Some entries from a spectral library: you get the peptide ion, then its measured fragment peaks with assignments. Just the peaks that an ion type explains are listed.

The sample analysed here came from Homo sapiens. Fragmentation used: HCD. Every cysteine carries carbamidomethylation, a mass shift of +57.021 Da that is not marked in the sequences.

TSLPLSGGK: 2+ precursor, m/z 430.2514
129.104 [4] = y1-H2O
130.088 [1] = y1-NH3
147.114 [1] = y1
161.093 [16] = a2
171.077 [9] = b2-H2O
173.130 [2] = int SL-CO
183.151 [5] = int LP-CO
189.088 [20] = b2
201.124 [1] = int SL
204.136 [2] = y2
211.145 [5] = int LP
261.158 [7] = y3
279.668 [16] = y6++
284.163 [13] = b3-H2O
298.178 [4] = int SLP
330.178 [1] = y4-H2O
336.211 [5] = y7++
348.191 [28] = y4
412.222 [2] = int PLSGG
461.275 [8] = y5
540.318 [6] = y6-H2O
558.329 [100] = y6
653.409 [1] = y7-H2O
671.412 [21] = y7
758.444 [6] = y8
Conf.: very strong, 99%

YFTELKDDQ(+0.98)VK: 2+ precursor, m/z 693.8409
120.081 [39] = F immonium
129.102 [38] = y1-H2O
130.086 [23] = y1-NH3
136.076 [73] = Y immonium
147.113 [36] = y1
231.096 [14] = int TE
246.181 [35] = y2
249.123 [7] = int FT
283.144 [100] = a2
311.139 [33] = b2
344.182 [7] = int TEL
357.212 [9] = y3-H2O
360.104 [7] = int DDQ(+0.98)
378.165 [8] = int FTE
394.177 [9] = b3-H2O
412.188 [13] = b3
490.250 [15] = y4
523.223 [8] = b4-H2O
529.776 [7] = y9-H2O++
538.778 [34] = y9++
587.268 [12] = y5-H2O
605.278 [22] = y5
612.311 [24] = y10++
733.373 [34] = y6
846.457 [33] = y7
957.492 [7] = y8-H2O
975.498 [20] = y8
1076.549 [65] = y9
1141.500 [15] = b9
Conf.: very strong, 99%

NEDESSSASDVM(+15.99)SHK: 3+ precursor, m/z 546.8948
199.073 [37] = int ES-H2O
216.100 [76] = a2
217.084 [36] = int ES
226.084 [38] = b2-H2O
227.068 [15] = b2-NH3
244.095 [49] = b2
245.079 [51] = int ED
284.174 [18] = y2
359.124 [12] = b3
371.207 [21] = y3
410.192 [21] = y7++
445.708 [21] = y8++
489.225 [43] = y9++
518.245 [34] = y4
523.740 [12] = y10-H2O++
532.744 [52] = y10++
553.311 [12] = y5-CH4SO
576.259 [53] = y11++
617.307 [25] = y5
631.776 [27] = y12-H2O++
640.782 [18] = y12++
668.341 [14] = y6-CH4SO
689.291 [13] = y13-H2O++
698.297 [30] = y13++
732.343 [43] = y6
819.374 [100] = y7
826.416 [13] = y8-CH4SO
890.419 [42] = y8
977.440 [32] = y9
1064.479 [13] = y10
1151.506 [13] = y11
Conf.: very strong, 99%